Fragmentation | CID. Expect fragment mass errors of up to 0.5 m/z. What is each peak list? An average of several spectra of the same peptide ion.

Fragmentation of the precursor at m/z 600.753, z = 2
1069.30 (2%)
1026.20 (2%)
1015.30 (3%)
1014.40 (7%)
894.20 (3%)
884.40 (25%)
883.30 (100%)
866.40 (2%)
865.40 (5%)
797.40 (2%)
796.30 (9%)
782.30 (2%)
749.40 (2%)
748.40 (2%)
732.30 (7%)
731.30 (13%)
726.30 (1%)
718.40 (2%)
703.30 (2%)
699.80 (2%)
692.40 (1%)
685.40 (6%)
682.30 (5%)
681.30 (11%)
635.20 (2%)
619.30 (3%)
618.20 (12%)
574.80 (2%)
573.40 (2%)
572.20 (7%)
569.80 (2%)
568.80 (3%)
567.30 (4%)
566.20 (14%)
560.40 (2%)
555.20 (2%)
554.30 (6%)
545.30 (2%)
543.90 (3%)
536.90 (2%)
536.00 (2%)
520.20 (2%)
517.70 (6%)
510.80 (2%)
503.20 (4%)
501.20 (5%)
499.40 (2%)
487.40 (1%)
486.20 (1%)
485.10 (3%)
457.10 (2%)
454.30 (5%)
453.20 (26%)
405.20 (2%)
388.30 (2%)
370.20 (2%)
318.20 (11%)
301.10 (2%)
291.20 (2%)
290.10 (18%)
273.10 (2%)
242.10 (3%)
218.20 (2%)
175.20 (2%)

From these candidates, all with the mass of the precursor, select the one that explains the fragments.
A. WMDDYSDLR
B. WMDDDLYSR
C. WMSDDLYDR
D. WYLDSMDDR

Best fit: C
b and y ions matched to peaks: 5 for A, 5 for B, 14 for C and 7 for D.

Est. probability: 99%
Annotated peaks: 453.20 [y3]; 566.20 [y4]; 681.30 [y5]; 796.30 [y6]; 883.30 [y7]; 1014.40 [y8]; 318.20 [b2]; 405.20 [b3]; 520.20 [b4]; 635.20 [b5]; 748.40 [b6]; 273.10 [y2-NH3]; 865.40 [y7-H2O]; 301.10 [b2-NH3]; 618.20 [b5-NH3]; 290.10 [y2 or a2]; 454.30 [y3 iso1]; 567.30 [y4 iso1]; 619.30 [b5-NH3 iso1]; 682.30 [y5 iso1]; 797.40 [y6 iso1]; 884.40 [y7 iso1]; 1015.30 [y8 iso1]